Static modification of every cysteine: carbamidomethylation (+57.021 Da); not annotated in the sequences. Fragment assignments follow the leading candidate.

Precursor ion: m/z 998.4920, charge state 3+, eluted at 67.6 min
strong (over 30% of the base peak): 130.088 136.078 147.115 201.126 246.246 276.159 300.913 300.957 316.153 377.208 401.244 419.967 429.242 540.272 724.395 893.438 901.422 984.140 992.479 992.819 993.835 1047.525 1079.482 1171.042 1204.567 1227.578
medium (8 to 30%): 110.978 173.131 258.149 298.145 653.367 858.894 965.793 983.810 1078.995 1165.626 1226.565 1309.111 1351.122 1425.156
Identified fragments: 130.088 [y1-NH3] | 136.078 [immonium Y] | 147.115 [y1] | 173.131 [a2] | 201.126 [b2] | 258.149 [y2-H2O] | 276.159 [y2] | 298.145 [b3-H2O] | 316.153 [b3] | 377.208 [y3] | 401.244 [a4] | 429.242 [b4] | 540.272 [y4] | 653.367 [y5] | 724.395 [y6] | 893.438 [y23³⁺] | 992.479 [prec-H2O³⁺] | 992.819 [prec-NH3³⁺] | 1165.626 [y10] | 1226.565 [y21²⁺]
Matches:
* VTDLLNNMFETPTSNIAEQIAIYTEK plus a calcium ion in place of two protons (+37.947 Da), site not determined | 0.40
Measured neutral mass: 2992.454 Da

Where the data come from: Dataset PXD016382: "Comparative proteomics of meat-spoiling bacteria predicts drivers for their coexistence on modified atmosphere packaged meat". Conditions of this sample: material: bacterial cells; medium: meat simulation medium; time: exponential growth phase. Enzyme: trypsin. How were the spectra acquired? On Q Exactive HF-X, using HCD.